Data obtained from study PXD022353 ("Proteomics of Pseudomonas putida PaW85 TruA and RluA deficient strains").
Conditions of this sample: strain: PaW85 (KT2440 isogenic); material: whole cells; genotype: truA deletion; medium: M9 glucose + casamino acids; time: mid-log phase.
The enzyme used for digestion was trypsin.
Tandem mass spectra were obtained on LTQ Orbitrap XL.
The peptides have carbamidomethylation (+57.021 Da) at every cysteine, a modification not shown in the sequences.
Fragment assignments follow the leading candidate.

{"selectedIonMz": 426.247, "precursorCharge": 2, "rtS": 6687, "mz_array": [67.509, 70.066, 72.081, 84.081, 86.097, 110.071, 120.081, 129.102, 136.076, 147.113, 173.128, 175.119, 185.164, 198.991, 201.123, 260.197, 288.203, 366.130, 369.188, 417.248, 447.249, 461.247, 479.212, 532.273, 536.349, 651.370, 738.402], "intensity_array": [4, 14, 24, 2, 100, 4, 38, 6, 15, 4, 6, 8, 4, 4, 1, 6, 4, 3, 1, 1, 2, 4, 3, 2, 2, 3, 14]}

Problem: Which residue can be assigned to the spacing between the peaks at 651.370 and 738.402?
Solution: Delta = 87.032; match: serine (S) (residue mass 87.032).

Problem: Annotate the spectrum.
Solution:
m/z 84.081: imm. K-NH3
m/z 86.097: imm. L/I
m/z 129.102: y1-H2O
m/z 136.076: imm. Y
m/z 147.113: y1
m/z 173.128: a2
m/z 201.123: b2
m/z 260.197: y2
m/z 366.130: int(SDY)
m/z 479.212: b4
m/z 536.349: y4
m/z 651.370: y5
m/z 738.402: y6

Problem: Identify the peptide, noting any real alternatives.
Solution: LSDYLLK
P(correct): 95%
Lower-ranked matches: ISDYLIK, probability 5%

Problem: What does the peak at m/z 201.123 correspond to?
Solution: m/z: 201.123 | Ion: b2 | Description: the first 2 residues (LS), charge 1+